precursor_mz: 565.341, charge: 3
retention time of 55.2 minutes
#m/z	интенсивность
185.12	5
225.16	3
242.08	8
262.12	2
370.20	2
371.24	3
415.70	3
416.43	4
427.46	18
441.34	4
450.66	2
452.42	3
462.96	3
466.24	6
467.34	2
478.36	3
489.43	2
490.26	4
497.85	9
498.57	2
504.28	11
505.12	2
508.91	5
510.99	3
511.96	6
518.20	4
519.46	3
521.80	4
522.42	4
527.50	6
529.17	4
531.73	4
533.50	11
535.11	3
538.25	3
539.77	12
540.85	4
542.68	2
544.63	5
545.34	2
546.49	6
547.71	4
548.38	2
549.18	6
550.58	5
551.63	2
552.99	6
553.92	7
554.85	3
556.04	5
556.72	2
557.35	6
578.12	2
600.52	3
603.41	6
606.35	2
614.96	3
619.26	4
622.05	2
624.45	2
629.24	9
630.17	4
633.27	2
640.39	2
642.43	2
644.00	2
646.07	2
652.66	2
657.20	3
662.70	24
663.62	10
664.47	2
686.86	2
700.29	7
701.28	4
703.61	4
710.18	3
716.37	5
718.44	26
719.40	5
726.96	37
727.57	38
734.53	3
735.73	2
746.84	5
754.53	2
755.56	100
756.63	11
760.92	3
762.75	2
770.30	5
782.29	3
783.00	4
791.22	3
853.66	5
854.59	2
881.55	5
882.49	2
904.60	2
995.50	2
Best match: LQQGDDLAPGVLKIVK
How sure: 99%
Theoretical neutral mass: 1692.9774 Da
Bonds covered: 4 of 15
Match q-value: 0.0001
Measured neutral mass: 1693.001 Da
Order not shown by the fragments: L1-Q2, G4-A8, P9-V11, L12-K16
Assignments: {"b2+": 242.08, "y8++ or b4+": 427.46, "y5+": 600.52, "a6+": 629.24, "y13++": 662.70, "y14++": 726.96, "y8+": 853.66, "y8+ isotope": 854.59}

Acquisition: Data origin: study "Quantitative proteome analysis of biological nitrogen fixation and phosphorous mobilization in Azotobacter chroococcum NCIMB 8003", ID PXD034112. Recorded for this sample: organism: Azotobacter chroococcum; strain: NCIMB 8003; material: cells. Proteolysis: trypsin. Instrument and fragmentation method: Orbitrap Fusion, CID. Low-resolution MS/MS; allow 0.5 m/z on fragment masses.